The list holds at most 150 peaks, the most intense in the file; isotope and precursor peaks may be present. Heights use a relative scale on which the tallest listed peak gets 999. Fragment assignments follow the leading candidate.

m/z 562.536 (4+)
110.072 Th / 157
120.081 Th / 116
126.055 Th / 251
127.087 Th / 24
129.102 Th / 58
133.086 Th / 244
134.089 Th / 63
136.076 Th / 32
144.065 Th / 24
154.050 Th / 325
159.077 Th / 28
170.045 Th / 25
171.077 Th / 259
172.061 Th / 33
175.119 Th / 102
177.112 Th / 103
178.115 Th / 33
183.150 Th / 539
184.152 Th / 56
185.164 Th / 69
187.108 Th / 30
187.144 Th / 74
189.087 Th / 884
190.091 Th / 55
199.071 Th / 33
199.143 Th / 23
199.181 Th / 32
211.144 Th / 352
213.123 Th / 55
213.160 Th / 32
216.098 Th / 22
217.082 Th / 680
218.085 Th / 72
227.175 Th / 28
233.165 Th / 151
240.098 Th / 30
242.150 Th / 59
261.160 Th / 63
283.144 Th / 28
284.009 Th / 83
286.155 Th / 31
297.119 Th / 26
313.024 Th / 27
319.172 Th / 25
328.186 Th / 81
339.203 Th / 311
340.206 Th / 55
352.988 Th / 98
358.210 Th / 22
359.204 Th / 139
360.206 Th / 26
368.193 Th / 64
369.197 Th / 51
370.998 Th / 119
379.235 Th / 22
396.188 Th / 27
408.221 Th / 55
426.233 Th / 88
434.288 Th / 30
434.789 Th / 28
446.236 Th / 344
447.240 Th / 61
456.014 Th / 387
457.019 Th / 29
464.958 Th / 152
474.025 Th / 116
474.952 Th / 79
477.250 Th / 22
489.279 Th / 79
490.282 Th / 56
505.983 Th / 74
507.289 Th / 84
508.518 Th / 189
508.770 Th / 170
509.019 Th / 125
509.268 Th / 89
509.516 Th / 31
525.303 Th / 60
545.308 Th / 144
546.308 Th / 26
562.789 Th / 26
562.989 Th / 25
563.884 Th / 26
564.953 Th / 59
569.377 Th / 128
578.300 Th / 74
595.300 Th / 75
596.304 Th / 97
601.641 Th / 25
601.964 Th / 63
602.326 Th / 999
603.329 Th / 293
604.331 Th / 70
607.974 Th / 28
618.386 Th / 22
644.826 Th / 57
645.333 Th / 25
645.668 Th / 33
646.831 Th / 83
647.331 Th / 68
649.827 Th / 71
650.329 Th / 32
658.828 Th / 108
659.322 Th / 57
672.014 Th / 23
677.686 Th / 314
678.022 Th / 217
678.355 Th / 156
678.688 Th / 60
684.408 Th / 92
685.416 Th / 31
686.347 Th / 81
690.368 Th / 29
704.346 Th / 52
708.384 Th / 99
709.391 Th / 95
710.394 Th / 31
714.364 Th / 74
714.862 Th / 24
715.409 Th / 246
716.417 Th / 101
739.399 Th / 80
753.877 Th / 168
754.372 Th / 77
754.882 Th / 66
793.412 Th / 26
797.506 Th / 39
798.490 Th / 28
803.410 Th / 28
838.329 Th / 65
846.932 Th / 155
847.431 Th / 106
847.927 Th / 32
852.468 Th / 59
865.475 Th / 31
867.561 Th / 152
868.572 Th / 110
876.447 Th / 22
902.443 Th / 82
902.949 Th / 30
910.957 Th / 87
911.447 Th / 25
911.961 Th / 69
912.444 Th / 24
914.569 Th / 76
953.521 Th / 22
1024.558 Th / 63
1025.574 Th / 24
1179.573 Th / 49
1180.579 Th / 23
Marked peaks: immonium H = 110.072; y1 = 175.119; internal-PL-CO = 183.150; internal-PL-CO+i = 184.152; internal-SV = 187.108; a2 = 189.087; a2+i = 190.091; b2-H2O = 199.071; internal-VV = 199.143; internal-PL = 211.144; internal-QS = 216.098; b2 = 217.082; b2+i = 218.085; internal-LQ = 242.150; internal-PLQ = 339.203; internal-PLQ+i = 340.206; y7^2 = 358.210; y3 = 359.204; y3+i = 360.206; internal-PLQS = 426.233; y4 = 446.236; y4+i = 447.240; y19^4 = 508.518; y19^4+i = 508.770; y19^4+2i = 509.019; y19^4+3i = 509.268; internal-PLQSV = 525.303; y5 = 545.308; y5+i = 546.308; y16^3 = 564.953; y11^2 = 578.300; y6 = 602.326; y6+i = 603.329; y6+2i = 604.331; y12^2 = 646.831; y12^2+i = 647.331; y19^3 = 677.686; y19^3+i = 678.022; y19^3+2i = 678.355; y19^3+3i = 678.688; y13^2 = 704.346; y7 = 715.409; y7+i = 716.417; y14^2 = 753.877; y14^2+i = 754.372; y15^2 = 803.410; y16^2 = 846.932; y16^2+i = 847.431; y16^2+2i = 847.927; y8 = 852.468; y17-NH3^2 = 902.443; y17-NH3^2+i = 902.949; y17^2 = 910.957; y9 = 953.521; y10 = 1024.558
Rank 1: SEPLQSVVDHMATHLGVSPSR
ID confidence: high
PTMs: none | Formula: C95H155N29O32S | Theoretical neutral mass: 2246.1114 Da | Share of listed intensity explained: 57% | Bond coverage: 17 of 20 | Taxon: Homo sapiens | Precursor neutral mass: 2246.115 Da

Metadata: The sample derives from Homo sapiens. Fragmentation was done with HCD.